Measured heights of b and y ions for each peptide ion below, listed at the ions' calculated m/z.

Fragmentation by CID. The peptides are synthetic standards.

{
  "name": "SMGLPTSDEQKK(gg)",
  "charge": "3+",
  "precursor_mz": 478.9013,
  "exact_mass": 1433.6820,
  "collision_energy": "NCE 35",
  "peaks": [[219.080, 8, "b2+"], [276.101, 4, "b3+"], [381.193, 1, "y5++"], [389.251, 6, "y2+"], [424.709, 3, "y6++"], [523.759, 46, "y8++"], [580.301, 3, "y9++"], [587.286, 1, "b6+"], [608.812, 100, "y10++"], [646.352, 9, "y4+"], [674.318, 3, "b7+"]]
}

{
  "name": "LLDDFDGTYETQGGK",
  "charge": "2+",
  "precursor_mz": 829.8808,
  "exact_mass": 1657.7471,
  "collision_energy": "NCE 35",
  "peaks": [[261.156, 8, "y3+"], [342.202, 7, "b3+"], [389.214, 6, "y4+"], [457.229, 11, "b4+"], [490.262, 33, "y5+"], [601.770, 8, "y11++"], [604.298, 21, "b5+"], [619.305, 34, "y6+"], [659.283, 1, "y12++"], [716.797, 14, "y13++"], [719.325, 47, "b6+"], [773.339, 11, "y14++"], [776.346, 9, "b7+"], [782.368, 69, "y7+"], [877.394, 16, "b8+"], [883.416, 22, "y8+"], [940.437, 100, "y9+"], [1040.457, 11, "b9+"], [1055.464, 100, "y10+"], [1169.500, 16, "b10+"], [1202.532, 39, "y11+"], [1270.547, 6, "b11+"], [1317.559, 22, "y12+"], [1398.606, 11, "b12+"], [1432.586, 55, "y13+"], [1455.627, 3, "b13+"], [1512.649, 3, "b14+"]]
}

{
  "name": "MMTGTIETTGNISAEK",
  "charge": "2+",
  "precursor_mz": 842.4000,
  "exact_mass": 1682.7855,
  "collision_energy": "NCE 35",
  "peaks": [[263.088, 1, "b2+"], [276.155, 1, "y2+"], [347.193, 5, "y3+"], [364.136, 3, "b3+"], [421.157, 1, "b4+"], [434.225, 23, "y4+"], [522.205, 5, "b5+"], [547.309, 7, "y5+"], [635.289, 11, "b6+"], [661.352, 12, "y6+"], [711.360, 39, "y14++"], [718.373, 46, "y7+"], [764.332, 11, "b7+"], [776.880, 4, "y15++"], [819.421, 34, "y8+"], [865.379, 4, "b8+"], [920.468, 55, "y9+"], [966.427, 7, "b9+"], [1023.449, 3, "b10+"], [1049.511, 100, "y10+"], [1137.491, 4, "b11+"], [1162.595, 36, "y11+"], [1250.576, 20, "b12+"], [1263.643, 10, "y12+"], [1320.664, 17, "y13+"], [1337.608, 6, "b13+"], [1408.645, 3, "b14+"], [1421.712, 10, "y14+"], [1537.687, 6, "b15+"]]
}

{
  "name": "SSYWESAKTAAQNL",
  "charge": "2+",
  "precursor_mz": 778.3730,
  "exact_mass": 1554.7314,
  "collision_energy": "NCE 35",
  "peaks": [[246.145, 16, "y2+"], [338.135, 3, "b3+"], [373.214, 3, "y7++"], [374.203, 18, "y3+"], [408.732, 3, "y8++"], [445.241, 25, "y4+"], [452.248, 2, "y9++"], [516.278, 11, "y5+"], [520.738, 3, "b9++"], [524.214, 12, "b4+"], [556.256, 2, "b10++"], [591.775, 11, "b11++"], [609.809, 10, "y11++"], [617.325, 33, "y6+"], [653.257, 24, "b5+"], [655.804, 24, "b12++"], [691.341, 22, "y12++"], [712.826, 100, "b13++"], [734.857, 6, "y13++"], [740.289, 13, "b6+"], [745.420, 54, "y7+"], [811.326, 24, "b7+"], [816.457, 16, "y8+"], [903.489, 46, "y9+"], [939.421, 18, "b8+"], [1032.532, 29, "y10+"], [1040.468, 21, "b9+"], [1111.505, 70, "b10+"], [1182.543, 52, "b11+"], [1218.611, 8, "y11+"], [1310.601, 64, "b12+"]]
}

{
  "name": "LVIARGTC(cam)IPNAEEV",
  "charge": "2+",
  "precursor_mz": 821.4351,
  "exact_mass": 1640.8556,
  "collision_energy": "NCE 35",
  "peaks": [[376.171, 1, "y3+"], [541.313, 12, "b10++"], [553.382, 4, "b5+"], [633.853, 2, "b12++"], [658.304, 77, "y6+"], [658.817, 30, "y12++"], [698.374, 11, "b13++"], [711.451, 4, "b7+"], [715.359, 8, "y13++"], [762.896, 35, "b14++"], [771.388, 14, "y7+"], [871.482, 13, "b8+"], [931.419, 3, "y8+"], [984.566, 100, "b9+"], [1081.619, 1, "b10+"], [1089.488, 3, "y10+"], [1195.662, 3, "b11+"], [1245.589, 1, "y11+"], [1266.699, 6, "b12+"], [1316.626, 2, "y12+"], [1395.741, 5, "b13+"]]
}

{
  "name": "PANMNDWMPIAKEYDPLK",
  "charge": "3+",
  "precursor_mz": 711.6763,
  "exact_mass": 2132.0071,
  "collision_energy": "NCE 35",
  "peaks": [[260.197, 2, "y2+"], [283.140, 6, "b3+"], [357.250, 48, "y3+"], [414.181, 4, "b4+"], [446.742, 2, "y7++"], [472.277, 1, "y4+"], [482.261, 3, "y8++"], [528.224, 3, "b5+"], [587.329, 17, "y10++"], [635.340, 5, "y5+"], [643.250, 14, "b6+"], [652.850, 5, "y11++"], [685.323, 2, "b12++"], [745.889, 22, "y12++"], [749.844, 3, "b13++"], [764.383, 10, "y6+"], [803.403, 11, "y13++"], [829.330, 5, "b7+"], [831.376, 3, "b14++"], [860.424, 23, "y14++"], [888.890, 100, "b15++"], [892.477, 7, "y7+"], [925.944, 17, "y15++"], [937.416, 1, "b16++"], [960.370, 13, "b8+"], [963.515, 9, "y8+"], [982.966, 58, "y16++"], [993.958, 3, "b17++"], [1018.484, 25, "y17++"], [1057.423, 8, "b9+"], [1076.599, 2, "y9+"], [1170.507, 3, "b10+"], [1173.651, 13, "y10+"], [1241.544, 3, "b11+"], [1304.692, 1, "y11+"]]
}

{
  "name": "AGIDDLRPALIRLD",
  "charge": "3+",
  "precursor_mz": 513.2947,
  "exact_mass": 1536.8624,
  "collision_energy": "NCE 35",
  "peaks": [[242.150, 3, "b3+"], [357.177, 6, "b4+"], [371.198, 5, "b7++"], [399.248, 11, "y7++"], [403.230, 1, "y3+"], [419.725, 1, "b8++"], [455.243, 5, "b9++"], [472.204, 5, "b5+"], [477.298, 5, "y8++"], [533.840, 26, "y9++"], [591.354, 16, "y10++"], [629.398, 3, "y5+"], [648.867, 100, "y11++"], [702.920, 2, "b13++"], [705.409, 20, "y12++"], [733.920, 20, "y13++"], [741.389, 4, "b7+"], [797.488, 7, "y7+"]]
}

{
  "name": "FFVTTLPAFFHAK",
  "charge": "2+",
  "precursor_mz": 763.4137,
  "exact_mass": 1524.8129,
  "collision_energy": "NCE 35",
  "peaks": [[295.144, 7, "b2+"], [394.213, 3, "b3+"], [409.221, 3, "y7++"], [465.763, 2, "y8++"], [495.260, 4, "b4+"], [502.277, 6, "y4+"], [516.287, 2, "y9++"], [566.811, 4, "y10++"], [596.308, 4, "b5+"], [616.345, 12, "y11++"], [649.346, 5, "y5+"], [654.842, 6, "b11++"], [689.880, 3, "y12++"], [690.361, 4, "b12++"], [709.392, 20, "b6+"], [720.383, 9, "y6+"], [817.436, 100, "y7+"], [930.520, 22, "y8+"], [1024.550, 2, "b9+"], [1031.567, 17, "y9+"], [1132.615, 19, "y10+"], [1231.683, 6, "y11+"], [1308.678, 2, "b11+"], [1379.715, 2, "b12+"]]
}